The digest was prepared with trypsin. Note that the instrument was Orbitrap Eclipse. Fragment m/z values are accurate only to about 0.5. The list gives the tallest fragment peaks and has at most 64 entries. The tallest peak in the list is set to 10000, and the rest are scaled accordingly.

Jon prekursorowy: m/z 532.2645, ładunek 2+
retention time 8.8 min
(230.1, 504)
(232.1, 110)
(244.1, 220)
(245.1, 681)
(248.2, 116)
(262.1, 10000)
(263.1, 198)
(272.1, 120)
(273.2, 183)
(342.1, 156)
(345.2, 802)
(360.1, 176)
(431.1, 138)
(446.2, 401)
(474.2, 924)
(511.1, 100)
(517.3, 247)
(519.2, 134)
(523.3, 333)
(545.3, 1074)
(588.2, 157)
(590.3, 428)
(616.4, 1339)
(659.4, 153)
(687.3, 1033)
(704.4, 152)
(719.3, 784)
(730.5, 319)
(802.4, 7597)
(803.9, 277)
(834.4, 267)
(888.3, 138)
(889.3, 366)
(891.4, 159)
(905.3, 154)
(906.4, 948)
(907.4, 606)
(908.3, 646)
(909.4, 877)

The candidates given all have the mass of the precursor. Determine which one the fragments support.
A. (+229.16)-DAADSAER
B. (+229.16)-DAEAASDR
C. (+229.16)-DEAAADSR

(+229.16)-DEAAADSR, labeled C. The b and y ion matches total 5 for A, 8 for B and 12 for C.

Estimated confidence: secure, 99%
Peak labels: 262.1 (y2), 802.4 (b6), 616.4 (b4), 545.3 (b3), 687.3 (b5), 474.2 (b2), 345.2 (b1), 719.3 (y7), 245.1 (y2-NH3), 590.3 (y6), 446.2 (a2), 889.3 (b7), 523.3 (precursor-H2O^2+), 517.3 (a3), 244.1 (y2-H2O)